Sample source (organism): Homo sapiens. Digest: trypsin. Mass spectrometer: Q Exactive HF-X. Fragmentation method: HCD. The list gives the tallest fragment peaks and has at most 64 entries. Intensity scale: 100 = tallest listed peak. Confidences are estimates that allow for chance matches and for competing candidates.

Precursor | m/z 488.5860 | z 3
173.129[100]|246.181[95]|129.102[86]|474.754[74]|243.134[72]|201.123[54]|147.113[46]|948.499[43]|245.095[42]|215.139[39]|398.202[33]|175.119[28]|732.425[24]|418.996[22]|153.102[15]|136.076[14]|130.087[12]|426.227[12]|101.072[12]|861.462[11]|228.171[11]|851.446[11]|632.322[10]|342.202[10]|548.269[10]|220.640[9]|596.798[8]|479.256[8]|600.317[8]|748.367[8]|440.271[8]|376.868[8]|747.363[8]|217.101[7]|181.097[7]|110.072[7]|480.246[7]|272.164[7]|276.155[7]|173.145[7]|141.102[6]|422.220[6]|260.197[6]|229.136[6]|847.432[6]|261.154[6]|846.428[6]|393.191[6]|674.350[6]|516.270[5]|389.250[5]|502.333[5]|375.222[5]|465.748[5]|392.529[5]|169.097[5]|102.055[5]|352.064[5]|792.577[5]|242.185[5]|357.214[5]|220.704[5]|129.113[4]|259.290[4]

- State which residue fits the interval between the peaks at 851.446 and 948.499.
  Observed 97.053, residue mass 97.053, matched to proline (P).

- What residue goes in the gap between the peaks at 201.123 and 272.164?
  For a gap of 71.041, the match is alanine (A), with residue mass 71.037.

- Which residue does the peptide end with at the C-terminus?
  R, that is, arginine.

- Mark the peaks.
  a2+ = 173.129, y8++ = 474.754, b2+ = 201.123, y8+ = 948.499, y10+++ = 398.202, y1+ = 175.119, y7++ = 426.227, Q immonium = 101.072, y7+ = 851.446, y11++ = 632.322, y9++ = 548.269, y3++ = 220.640, y10++ = 596.798, y11-CH4SO++ = 600.317, y3+ = 440.271, H immonium = 110.072, b3+ = 272.164, y9-CH4SO++ = 516.270, y8-H2O++ = 465.748, R immonium = 129.113

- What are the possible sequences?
  TVAPM[+15.9949]PPAQDHKR
Confidence: 99%
Other possibilities: nothing close